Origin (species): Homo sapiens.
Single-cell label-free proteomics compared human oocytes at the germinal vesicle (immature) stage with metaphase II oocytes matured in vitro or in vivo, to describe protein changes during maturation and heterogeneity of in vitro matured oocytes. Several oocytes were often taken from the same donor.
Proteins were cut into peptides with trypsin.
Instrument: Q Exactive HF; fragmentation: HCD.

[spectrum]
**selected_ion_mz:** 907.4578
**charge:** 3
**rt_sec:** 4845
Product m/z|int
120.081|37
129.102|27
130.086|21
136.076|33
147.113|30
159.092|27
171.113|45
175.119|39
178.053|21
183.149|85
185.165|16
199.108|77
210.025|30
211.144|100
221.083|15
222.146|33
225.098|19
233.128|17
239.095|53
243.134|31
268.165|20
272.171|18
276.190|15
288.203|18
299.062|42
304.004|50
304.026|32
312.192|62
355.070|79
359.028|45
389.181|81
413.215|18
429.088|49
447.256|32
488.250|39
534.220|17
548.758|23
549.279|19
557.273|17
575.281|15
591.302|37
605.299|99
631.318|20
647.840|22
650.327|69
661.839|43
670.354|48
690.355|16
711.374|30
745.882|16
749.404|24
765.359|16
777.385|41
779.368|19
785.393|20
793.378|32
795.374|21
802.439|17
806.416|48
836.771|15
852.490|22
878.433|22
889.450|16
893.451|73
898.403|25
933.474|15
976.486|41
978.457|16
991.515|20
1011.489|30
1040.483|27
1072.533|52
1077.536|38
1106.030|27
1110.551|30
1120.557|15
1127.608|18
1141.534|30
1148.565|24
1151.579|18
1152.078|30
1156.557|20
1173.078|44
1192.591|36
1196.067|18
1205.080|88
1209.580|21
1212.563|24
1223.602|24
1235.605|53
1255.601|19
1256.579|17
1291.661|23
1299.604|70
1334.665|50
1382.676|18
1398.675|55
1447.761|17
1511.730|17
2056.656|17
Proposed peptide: LPTPTYGDLNHLVSATM(ox)SGVTTC(cam)LR, 0.90
Monoisotopic mass: 2719.3309 Da
Mass error: +7.6 ppm
Bond coverage: 18 of 24
Annotation:
175.119,y1 +R
288.203,y2 +L
549.279,y4 +TC(cam)
650.327,y5 +T
749.404,y6 +V
806.416,y7 +G
893.451,y8 +S
1040.483,y9 +M(ox)
1141.534,y10 +T
1212.563,y11 +A
1299.604,y12 +S
1398.675,y13 +V
1106.030,y20++
1156.557,y21++ +T
1205.080,y22++ +P
1255.601,y23++ +T
211.144,b2 +LP
312.192,b3 +T
1072.533,b10
1209.580,b11 +H
605.299,b11++
661.839,b12++ +L
711.374,b13++ +V
976.486,y9-CH4SO
1148.565,y11-CH4SO
1235.605,y12-CH4SO
1334.665,y13-CH4SO
1447.761,y14-CH4SO
1173.078,y22-CH4SO++
1196.067,y22-H2O++
1223.602,y23-CH4SO++
745.882,b14-H2O++
1077.536,b21-H2O++
183.149,a2
534.220,internal-PTYGD
136.076,imm. Y